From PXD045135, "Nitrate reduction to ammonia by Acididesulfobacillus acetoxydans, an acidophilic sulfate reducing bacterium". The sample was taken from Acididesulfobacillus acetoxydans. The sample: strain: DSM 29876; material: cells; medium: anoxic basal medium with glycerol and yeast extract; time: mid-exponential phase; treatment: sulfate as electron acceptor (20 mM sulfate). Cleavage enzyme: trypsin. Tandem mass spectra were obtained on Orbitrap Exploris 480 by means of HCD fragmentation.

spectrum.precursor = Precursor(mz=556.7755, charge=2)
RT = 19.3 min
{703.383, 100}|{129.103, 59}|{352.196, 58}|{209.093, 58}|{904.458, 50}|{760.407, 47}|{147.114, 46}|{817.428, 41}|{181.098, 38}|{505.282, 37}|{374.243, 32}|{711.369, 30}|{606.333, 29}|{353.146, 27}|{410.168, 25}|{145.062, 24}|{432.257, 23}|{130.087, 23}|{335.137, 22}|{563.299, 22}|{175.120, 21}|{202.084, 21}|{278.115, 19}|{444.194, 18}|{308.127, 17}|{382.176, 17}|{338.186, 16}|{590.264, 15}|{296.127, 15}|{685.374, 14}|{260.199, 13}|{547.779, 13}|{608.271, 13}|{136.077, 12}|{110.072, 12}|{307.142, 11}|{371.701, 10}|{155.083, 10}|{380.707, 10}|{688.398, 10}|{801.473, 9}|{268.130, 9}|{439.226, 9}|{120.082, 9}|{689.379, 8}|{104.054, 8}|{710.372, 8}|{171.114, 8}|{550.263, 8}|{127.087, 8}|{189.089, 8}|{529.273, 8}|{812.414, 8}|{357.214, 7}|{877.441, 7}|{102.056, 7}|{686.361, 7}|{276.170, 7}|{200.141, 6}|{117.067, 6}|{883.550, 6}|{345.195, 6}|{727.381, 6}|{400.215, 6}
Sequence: [Gln->pyro-Glu]-QPSGGPTMNIK 99%
Mods: cyclisation to pyroglutamate on the N-terminus; Calculated monoisotopic mass: 1111.5332 Da; Intensity explained: 76%; Cleavages seen: 9 of 10; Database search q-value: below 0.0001; Protein match: Formate--tetrahydrofolate ligase (fhs, A0A8S0VVP6); Position in protein: 103-113; Order not fixed by the main ion series: Q1-P2
Marked peaks: imm(M) = 104.054 | internal SG-CO = 117.067 | internal GP-CO = 127.087 | y1-H2O = 129.103 | y1-NH3 = 130.087 | internal SG = 145.062 | y1 = 147.114 | internal GP = 155.083 | a2 = 181.098 | internal SGG = 202.084 | b2 = 209.093 | y2 = 260.199 | a3 = 268.130 | b3-H2O = 278.115 | b3 = 296.127 | b4-H2O = 335.137 | y6(2+) = 352.196 | b4 = 353.146 | y3-NH3 = 357.214 | y7-H2O(2+) = 371.701 | y3 = 374.243 | y7(2+) = 380.707 | a5 = 382.176 | y8-H2O(2+) = 400.215 | b5 = 410.168 | internal PTMN = 444.194 | y4 = 505.282 | parent-H2O(2+) = 547.779 | b7-H2O = 590.264 | y5 = 606.333 | b7 = 608.271 | y6-H2O = 685.374 | y6-NH3 = 686.361 | y6 = 703.383 | y7 = 760.407 | y8 = 817.428 | y9 = 904.458